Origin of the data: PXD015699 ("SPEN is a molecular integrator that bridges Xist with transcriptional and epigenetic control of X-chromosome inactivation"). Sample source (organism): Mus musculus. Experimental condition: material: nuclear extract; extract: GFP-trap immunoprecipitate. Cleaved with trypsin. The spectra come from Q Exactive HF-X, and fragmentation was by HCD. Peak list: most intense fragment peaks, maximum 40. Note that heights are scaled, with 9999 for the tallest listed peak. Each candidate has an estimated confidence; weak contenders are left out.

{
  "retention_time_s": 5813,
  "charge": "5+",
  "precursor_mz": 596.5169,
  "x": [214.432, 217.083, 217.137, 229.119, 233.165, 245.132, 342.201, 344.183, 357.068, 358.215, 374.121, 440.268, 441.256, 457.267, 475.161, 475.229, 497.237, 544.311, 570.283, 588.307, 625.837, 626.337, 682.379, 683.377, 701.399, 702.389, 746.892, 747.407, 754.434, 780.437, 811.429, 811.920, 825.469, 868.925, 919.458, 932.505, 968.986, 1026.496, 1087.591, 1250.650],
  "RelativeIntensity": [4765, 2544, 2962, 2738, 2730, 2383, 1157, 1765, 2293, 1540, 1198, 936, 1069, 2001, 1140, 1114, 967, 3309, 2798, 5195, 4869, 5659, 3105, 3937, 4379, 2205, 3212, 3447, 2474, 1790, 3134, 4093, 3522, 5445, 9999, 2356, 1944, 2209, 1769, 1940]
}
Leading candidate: MLLTEILLDVTDEEIYYVAKDAHRK, probability 0.99
Calculated mass: 2977.5471 Da | Mass error: +0.4 ppm | Backbone bonds with an ion: 17 of 24 | Taxon: Mus musculus | Observed mass: 2977.548 Da
Annotated peaks: 440.268 y(3)+ | 626.337 y(5)+ | 754.434 y(6)+ | 825.469 y(7)+ | 1087.591 y(9)+ | 544.311 y(9)++ | 1250.650 y(10)+ | 625.837 y(10)++ | 682.379 y(11)++ | 746.892 y(12)++ | 811.429 y(13)++ | 868.925 y(14)++ | 919.458 y(15)++ | 968.986 y(16)++ | 1026.496 y(17)++ | 245.132 b(2)+ | 358.215 b(3)+ | 588.307 b(5)+ | 701.399 b(6)+ | 441.256 b(4)-H2O+ | 683.377 b(6)-H2O+ | 217.137 a(2)+ | 217.083 internal-TD | 229.119 internal-LD | 342.201 internal-LLD | 344.183 internal-LTE | 374.121 internal-DEE | 457.267 internal-LLTE | 497.237 internal-YYVA